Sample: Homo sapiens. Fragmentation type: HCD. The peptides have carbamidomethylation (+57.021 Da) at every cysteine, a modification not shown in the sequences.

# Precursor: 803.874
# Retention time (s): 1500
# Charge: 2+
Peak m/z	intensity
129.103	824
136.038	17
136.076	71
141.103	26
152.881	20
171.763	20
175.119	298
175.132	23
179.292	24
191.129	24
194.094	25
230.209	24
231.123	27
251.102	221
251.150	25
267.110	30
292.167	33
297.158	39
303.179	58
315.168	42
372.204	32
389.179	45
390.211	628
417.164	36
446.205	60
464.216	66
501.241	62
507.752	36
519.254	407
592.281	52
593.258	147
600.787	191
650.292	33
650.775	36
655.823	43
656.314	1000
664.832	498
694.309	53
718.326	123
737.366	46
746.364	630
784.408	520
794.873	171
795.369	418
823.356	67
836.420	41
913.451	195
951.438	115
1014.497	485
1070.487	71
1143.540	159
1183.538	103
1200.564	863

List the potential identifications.
DYKGETEKHESQR 0.99

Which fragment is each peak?
136.076 is imm(Y); 175.119 is y1; 251.102 is a2; 267.110 is HE internal; 292.167 is YK internal; 297.158 is KGE-H2O internal; 303.179 is y2; 315.168 is KGE internal; 372.204 is y3-H2O; 389.179 is b3-H2O; 390.211 is y3; 417.164 is GETE internal; 446.205 is b4-H2O; 464.216 is b4; 501.241 is y4-H2O; 507.752 is y8^2; 519.254 is y4; 593.258 is b5; 600.787 is y10^2; 655.823 is y11-H2O^2; 656.314 is y5; 664.832 is y11^2; 694.309 is b6; 737.366 is y12-H2O^2; 746.364 is y12^2; 784.408 is y6; 794.873 is precursor-H2O^2; 795.369 is precursor-NH3^2; 823.356 is b7; 913.451 is y7; 951.438 is b8; 1014.497 is y8; 1070.487 is b9-H2O; 1143.540 is y9; 1183.538 is y10-NH3; 1200.564 is y10

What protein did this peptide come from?
Hematopoietic lineage cell-specific protein (HCLS1, P14317), residues 176 to 188.

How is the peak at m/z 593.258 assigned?
That's b5 at m/z 593.258, in other words the first 5 residues (DYKGE), charge 1+.